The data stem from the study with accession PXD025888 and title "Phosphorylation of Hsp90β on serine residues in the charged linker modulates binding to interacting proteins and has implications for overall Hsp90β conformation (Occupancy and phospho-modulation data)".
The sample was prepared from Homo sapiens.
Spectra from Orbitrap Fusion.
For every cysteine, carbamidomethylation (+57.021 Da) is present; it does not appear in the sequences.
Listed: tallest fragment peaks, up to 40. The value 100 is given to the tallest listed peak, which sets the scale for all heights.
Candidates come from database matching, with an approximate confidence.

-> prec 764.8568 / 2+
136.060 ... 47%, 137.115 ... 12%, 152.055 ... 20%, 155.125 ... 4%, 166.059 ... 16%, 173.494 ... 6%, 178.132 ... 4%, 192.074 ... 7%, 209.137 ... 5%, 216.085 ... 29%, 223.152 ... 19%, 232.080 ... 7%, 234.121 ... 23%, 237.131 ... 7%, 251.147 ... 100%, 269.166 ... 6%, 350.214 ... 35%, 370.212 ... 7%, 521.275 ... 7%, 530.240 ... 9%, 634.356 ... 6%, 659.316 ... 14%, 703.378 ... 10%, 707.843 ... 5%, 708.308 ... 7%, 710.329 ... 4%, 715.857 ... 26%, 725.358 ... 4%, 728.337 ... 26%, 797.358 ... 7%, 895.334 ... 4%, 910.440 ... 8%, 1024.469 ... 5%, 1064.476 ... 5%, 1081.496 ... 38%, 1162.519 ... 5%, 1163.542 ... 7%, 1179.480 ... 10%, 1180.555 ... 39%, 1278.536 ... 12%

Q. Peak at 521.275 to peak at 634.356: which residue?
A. The match is leucine or isoleucine (L/I): gap 113.081, residue mass 113.084.

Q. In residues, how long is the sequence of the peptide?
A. Residue count: 13.

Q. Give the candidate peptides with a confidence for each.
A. LHVGNIS(ph)PTCTNK(+8) 99%

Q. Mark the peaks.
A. y1-H2O 137.115, y1 155.125, internal HV-CO 209.137, a2 223.152, internal HV 237.131, b2 251.147, y2 269.166, b3 350.214, y3 370.212, b5 521.275, y4 530.240, b6 634.356, y12-H3PO4++ 659.316, b7-H3PO4 703.378, y12++ 708.308, y6-H2O 710.329, precursor-H3PO4++ 715.857, y6 728.337, y7-H3PO4 797.358, y7 895.334, y8-H3PO4 910.440, y10-H3PO4 1081.496, y10 1179.480, y11 1278.536

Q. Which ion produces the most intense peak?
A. m/z 251.147: b2, the first 2 residues (LH), charge 1+.

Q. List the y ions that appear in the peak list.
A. y1, y2, y3, y4, y6, y7, y10, y11 and y12.